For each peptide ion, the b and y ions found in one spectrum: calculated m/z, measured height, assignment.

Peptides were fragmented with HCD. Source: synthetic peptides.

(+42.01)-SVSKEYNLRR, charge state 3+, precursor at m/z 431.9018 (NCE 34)
175.119:19 "y1"
229.118:2 "b2"
361.209:17 "y5(2+)"
425.730:23 "y6(2+)"
489.778:25 "y7(2+)"
533.294:100 "y8(2+)"
558.347:1 "y4"
582.828:13 "y9(2+)"
721.410:1 "y5"
850.453:1 "y6"

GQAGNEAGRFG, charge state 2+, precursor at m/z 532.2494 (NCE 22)
186.087:64 "b2"
223.108:13 "y2"
257.124:28 "b3"
314.146:5 "b4"
375.680:2 "y7(2+)"
379.209:5 "y3"
421.199:6 "b9(2+)"
428.189:5 "b5"
436.230:30 "y4"
439.709:19 "y9(2+)"
494.733:16 "b10(2+)"
503.739:3 "y10(2+)"
507.267:37 "y5"
557.231:8 "b6"
628.269:4 "b7"
636.310:26 "y6"
685.290:1 "b8"
750.353:17 "y7"
807.374:61 "y8"
841.391:12 "b9"
878.411:100 "y9"

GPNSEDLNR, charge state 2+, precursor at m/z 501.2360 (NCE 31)
155.081:32 "b2"
175.119:12 "y1"
269.124:8 "b3"
289.162:13 "y2"
356.156:5 "b4"
402.246:37 "y3"
472.725:29 "y8(2+)"
517.273:57 "y4"
646.315:44 "y5"
733.348:100 "y6"
847.390:99 "y7"

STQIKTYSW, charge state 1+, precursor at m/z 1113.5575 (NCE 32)
189.087:6 "b2"
317.146:100 "b3"
430.230:52 "b4"
558.325:9 "b5"
659.372:69 "b6"
684.335:51 "y5"
797.419:13 "y6"
822.436:27 "b7"
909.468:20 "b8"

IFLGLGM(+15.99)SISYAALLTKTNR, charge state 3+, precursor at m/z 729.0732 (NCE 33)
175.119:9 "y1"
261.160:100 "b2"
289.162:4 "y2"
374.244:6 "b3"
390.210:19 "y3"
423.264:3 "y7(2+)"
431.265:17 "b4"
458.782:5 "y8(2+)"
494.301:5 "y9(2+)"
518.305:14 "y4"
575.833:6 "y10(2+)"
619.352:69 "y5"
675.891:10 "y12(2+)"
719.407:23 "y13(2+)"
732.436:36 "y6"
792.924:11 "y14(2+)"
821.435:44 "y15(2+)"
835.438:5 "b8"
845.520:24 "y7"
877.977:8 "y16(2+)"
898.505:3 "b17(2+)"
906.488:43 "y17(2+)"
916.557:35 "y8"
963.030:20 "y18(2+)"
987.595:38 "y9"
1036.564:3 "y19(2+)"
1150.658:24 "y10"
1237.690:67 "y11"
1437.806:13 "y13"

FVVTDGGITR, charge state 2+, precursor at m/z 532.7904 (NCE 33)
175.119:5 "y1"
247.144:71 "b2"
276.167:2 "y2"
346.213:5 "b3"
360.188:1 "y7(2+)"
409.722:2 "y8(2+)"
446.272:3 "y4"
447.260:1 "b4"
503.294:41 "y5"
618.321:27 "y6"
719.368:66 "y7"
818.437:100 "y8"
917.505:5 "y9"

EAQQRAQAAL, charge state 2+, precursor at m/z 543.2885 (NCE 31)
132.102:100 "y1"
201.087:22 "b2"
203.139:79 "y2"
274.176:12 "y3"
329.146:28 "b3"
406.704:32 "b7(2+)"
442.223:54 "b8(2+)"
613.305:31 "b5"
629.373:39 "y6"
684.342:41 "b6"
757.432:58 "y7"
812.401:67 "b7"
883.438:73 "b8"
885.490:70 "y8"
954.475:48 "b9"

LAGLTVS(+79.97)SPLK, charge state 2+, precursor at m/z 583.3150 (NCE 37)
147.113:83 "y1"
185.128:74 "b2"
242.150:100 "b3"
260.197:36 "y2"
357.250:61 "y3"
611.280:24 "y5"
710.348:16 "y6"
811.396:50 "y7"
981.502:40 "y9"

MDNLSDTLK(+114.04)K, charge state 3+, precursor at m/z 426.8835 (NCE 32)
147.113:49 "y1"
247.075:45 "b2"
361.118:100 "b3"
389.251:96 "y2"
474.202:17 "b4"
502.335:47 "y3"
561.234:4 "b5"
603.382:36 "y4"
676.261:4 "b6"
718.409:31 "y5"
805.441:67 "y6"
918.525:15 "y7"

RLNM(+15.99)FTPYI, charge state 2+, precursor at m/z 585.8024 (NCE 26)
132.102:9 "y1"
295.165:8 "y2"
339.673:2 "b5(2+)"
390.197:18 "b6(2+)"
392.218:46 "y3"
438.723:6 "b7(2+)"
493.266:3 "y4"
520.255:2 "b8(2+)"
531.271:5 "b4"
678.339:8 "b5"
779.387:100 "b6"
1039.503:24 "b8"

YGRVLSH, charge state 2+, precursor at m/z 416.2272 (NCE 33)
156.077:100 "y1"
228.134:3 "y4(2+)"
243.109:13 "y2"
356.193:3 "y3"
377.193:9 "b3"
476.262:5 "b4"
589.346:11 "b5"
668.384:6 "y6"
676.378:18 "b6"

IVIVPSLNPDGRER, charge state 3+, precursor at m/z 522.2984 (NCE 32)
175.119:5 "y1"
213.160:46 "b2"
259.146:3 "y4(2+)"
326.244:16 "b3"
365.186:1 "y6(2+)"
425.312:1 "b4"
478.749:2 "y8(2+)"
517.284:7 "y4"
570.791:100 "y10(2+)"
620.326:24 "y11(2+)"
676.868:57 "y12(2+)"
726.402:7 "y13(2+)"
729.364:1 "y6"

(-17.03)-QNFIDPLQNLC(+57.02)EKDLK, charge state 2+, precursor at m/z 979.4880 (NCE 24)
147.113:5 "y1"
260.197:19 "y2"
373.151:11 "b3"
375.224:3 "y3"
486.235:8 "b4"
503.319:4 "y4"
601.262:7 "b5"
632.361:2 "y5"
679.361:100 "y11(2+)"
698.314:3 "b6"
736.874:13 "y12(2+)"
792.392:3 "y6"
793.416:4 "y13(2+)"
811.398:1 "b7"
866.951:2 "y14(2+)"
905.476:2 "y7"
1019.519:6 "y8"
1053.500:1 "b9"
1147.578:4 "y9"
1166.584:2 "b10"
1357.714:13 "y11"
1472.741:6 "y12"
1698.779:7 "b14"
1811.863:1 "b15"